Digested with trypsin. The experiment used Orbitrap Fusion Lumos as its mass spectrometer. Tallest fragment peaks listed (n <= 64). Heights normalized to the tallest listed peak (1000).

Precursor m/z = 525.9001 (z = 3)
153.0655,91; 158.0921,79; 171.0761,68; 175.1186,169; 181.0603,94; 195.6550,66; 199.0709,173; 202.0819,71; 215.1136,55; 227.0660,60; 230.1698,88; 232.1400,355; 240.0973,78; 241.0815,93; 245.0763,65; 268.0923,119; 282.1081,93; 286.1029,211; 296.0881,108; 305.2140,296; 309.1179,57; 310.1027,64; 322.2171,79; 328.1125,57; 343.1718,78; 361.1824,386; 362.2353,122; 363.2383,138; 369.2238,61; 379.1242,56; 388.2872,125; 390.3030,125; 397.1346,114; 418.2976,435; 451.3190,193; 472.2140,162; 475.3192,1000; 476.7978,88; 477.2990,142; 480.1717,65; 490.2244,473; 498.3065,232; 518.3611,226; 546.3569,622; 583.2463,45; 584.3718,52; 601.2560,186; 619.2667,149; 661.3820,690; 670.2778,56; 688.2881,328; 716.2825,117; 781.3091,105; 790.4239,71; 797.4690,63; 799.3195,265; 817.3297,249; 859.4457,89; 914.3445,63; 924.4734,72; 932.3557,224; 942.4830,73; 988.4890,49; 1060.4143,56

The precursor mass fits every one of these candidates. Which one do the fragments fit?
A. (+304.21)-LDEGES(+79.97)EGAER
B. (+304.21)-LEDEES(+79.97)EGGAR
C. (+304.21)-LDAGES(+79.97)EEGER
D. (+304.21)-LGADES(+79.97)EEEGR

(+304.21)-LGADES(+79.97)EEEGR, option D. Matched b and y ions by option: 2 for A, 2 for B, 7 for C and 10 for D.

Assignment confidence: 0.99
Annotation:
y1-NH3	158.0921
y1	175.1186
y2-NH3	215.1136
internal-DE-H2O	227.0660
y2	232.1400
internal-DE	245.0763
tag ion	305.2140
y3-H2O	343.1718
y3	361.1824
a1	390.3030
b1	418.2976
y4-H2O	472.2140
b2	475.3192
y4	490.2244
a3	518.3611
b3	546.3569
y5-H2O	601.2560
y5	619.2667
b4	661.3820
y6-H3PO4	688.2881
b5	790.4239
y7-H3PO4	817.3297
b6-H3PO4	859.4457
y8-H3PO4	932.3557
b7-H3PO4	988.4890
y10-H3PO4	1060.4143